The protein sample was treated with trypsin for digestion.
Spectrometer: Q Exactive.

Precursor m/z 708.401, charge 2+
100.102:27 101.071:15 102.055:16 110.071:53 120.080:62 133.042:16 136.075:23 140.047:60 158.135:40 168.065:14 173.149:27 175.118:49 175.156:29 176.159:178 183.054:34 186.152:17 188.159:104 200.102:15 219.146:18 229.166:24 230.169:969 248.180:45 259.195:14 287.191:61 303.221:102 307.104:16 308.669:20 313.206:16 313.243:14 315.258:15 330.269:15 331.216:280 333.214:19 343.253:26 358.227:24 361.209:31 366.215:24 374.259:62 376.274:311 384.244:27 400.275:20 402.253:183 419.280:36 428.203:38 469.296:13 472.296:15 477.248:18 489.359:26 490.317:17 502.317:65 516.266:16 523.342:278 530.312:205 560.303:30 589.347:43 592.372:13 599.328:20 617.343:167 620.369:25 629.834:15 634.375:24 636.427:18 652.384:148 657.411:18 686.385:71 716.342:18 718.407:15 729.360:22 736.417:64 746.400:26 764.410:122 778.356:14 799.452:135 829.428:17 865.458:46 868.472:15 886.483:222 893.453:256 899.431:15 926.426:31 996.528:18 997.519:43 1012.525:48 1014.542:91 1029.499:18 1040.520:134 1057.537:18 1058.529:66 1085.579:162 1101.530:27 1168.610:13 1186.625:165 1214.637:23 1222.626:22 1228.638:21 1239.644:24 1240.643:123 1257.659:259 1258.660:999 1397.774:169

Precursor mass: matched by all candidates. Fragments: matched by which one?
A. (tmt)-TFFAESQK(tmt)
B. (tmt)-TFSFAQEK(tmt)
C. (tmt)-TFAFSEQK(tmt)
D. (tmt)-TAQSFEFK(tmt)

Best fit: D
Matched b and y ions: 4 for A, 4 for B, 4 for C and 14 for D.

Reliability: 99%
Assigned peaks: 376.274 y_1, 523.342 y_2, 652.384 y_3, 799.452 y_4, 886.483 y_5, 1014.542 y_6, 1085.579 y_7, 331.216 b_1, 402.253 b_2, 530.312 b_3, 617.343 b_4, 764.410 b_5, 893.453 b_6, 1040.520 b_7, 634.375 y_3-H2O, 868.472 y_5-H2O, 996.528 y_6-H2O, 997.519 y_6-NH3, 384.244 b_2-H2O, 599.328 b_4-H2O, 746.400 b_5-H2O, 303.221 a_1, 374.259 a_2, 502.317 a_3, 589.347 a_4, 736.417 a_5, 865.458 a_6, 1012.525 a_7, 101.071 immonium Q, 102.055 immonium E, 120.080 immonium F, 230.169 whole tag